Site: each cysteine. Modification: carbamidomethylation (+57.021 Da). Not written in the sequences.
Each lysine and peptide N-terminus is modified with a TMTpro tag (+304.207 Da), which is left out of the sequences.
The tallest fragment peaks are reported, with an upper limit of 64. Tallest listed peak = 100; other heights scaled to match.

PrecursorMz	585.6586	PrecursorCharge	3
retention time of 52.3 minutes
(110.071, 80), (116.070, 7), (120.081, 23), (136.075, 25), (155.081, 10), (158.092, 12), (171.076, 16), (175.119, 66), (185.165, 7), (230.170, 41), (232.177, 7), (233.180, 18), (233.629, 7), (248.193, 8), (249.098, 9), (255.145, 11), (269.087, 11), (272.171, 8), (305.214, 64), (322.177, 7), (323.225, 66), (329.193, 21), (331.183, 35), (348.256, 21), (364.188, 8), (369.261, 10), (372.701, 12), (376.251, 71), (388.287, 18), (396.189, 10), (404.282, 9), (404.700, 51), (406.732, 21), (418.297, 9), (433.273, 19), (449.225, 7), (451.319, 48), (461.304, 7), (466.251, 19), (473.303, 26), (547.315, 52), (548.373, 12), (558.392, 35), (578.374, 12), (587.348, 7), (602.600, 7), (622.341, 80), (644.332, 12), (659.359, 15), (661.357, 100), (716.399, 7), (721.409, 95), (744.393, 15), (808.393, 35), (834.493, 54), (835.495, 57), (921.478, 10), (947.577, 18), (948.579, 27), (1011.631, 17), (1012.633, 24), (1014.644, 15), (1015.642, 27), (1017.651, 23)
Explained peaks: 175.119 [y_1+] | 272.171 [y_2+] | 329.193 [y_3+] | 466.251 [y_4+] | 233.629 [y_4++] | 622.341 [y_6+] | 721.409 [y_7+] | 834.493 [y_8+] | 947.577 [y_9+] | 376.251 [b_1+] | 433.273 [b_2+] | 547.315 [b_3+] | 661.357 [b_4+] | 808.393 [b_5+] | 921.478 [b_6+] | 158.092 [y_1-NH3+] | 255.145 [y_2-NH3+] | 449.225 [y_4-NH3+] | 644.332 [b_4-NH3+] | 744.393 [b_5-CH4SO+] | 348.256 [a_1+] | 155.081 [int GP] | 110.071 [immonium H] | 305.214 [intact tag] | 835.495 [y_8+ isotope]
Candidates, best first:
#1 AGNNM[Oxidation]LLVGVHGPR, firm
From protein: Filamin-A (FLNA, P21333) | Protein positions: 2585-2598

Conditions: The sample was prepared from Homo sapiens. The peptides result from digestion with trypsin. MS/MS on Orbitrap Exploris 480, fragmentation by HCD.